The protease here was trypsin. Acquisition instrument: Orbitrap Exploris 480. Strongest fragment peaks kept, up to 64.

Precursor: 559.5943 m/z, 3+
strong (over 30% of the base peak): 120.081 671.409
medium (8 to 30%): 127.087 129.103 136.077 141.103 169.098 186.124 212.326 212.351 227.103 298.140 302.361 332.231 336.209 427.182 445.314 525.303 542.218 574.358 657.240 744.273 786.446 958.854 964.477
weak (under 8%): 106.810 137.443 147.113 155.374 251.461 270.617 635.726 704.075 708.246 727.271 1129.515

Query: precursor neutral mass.
The neutral mass is 1675.761 Da, from (m/z − 1.00728) × 3.

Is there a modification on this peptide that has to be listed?
None.

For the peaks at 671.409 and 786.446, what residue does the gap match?
Peak-to-peak difference 115.037; matches aspartate (D), residue mass 115.027.

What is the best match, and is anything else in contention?
PAEEDDSFDPEIGKK
Chance of being right: 99%
Also possible: nothing close

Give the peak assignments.
y1 147.11
y3 332.23
y4 445.31
y5 574.36
y6 671.41
y6++ 336.21
y7 786.45
b2 169.10
b3 298.14
b4 427.18
b5 542.22
b6 657.24
b7 744.27
y1-H2O 129.10
a2 141.10
int. GK 186.12
int. PE 227.10
int. PEIGK 525.30
immonium F 120.08

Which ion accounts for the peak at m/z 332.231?
The annotation at m/z 332.231 is y3, which stands for the last 3 residues (GKK), charge 1+.

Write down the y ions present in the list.
y1, y3, y4, y5, y6 and y7.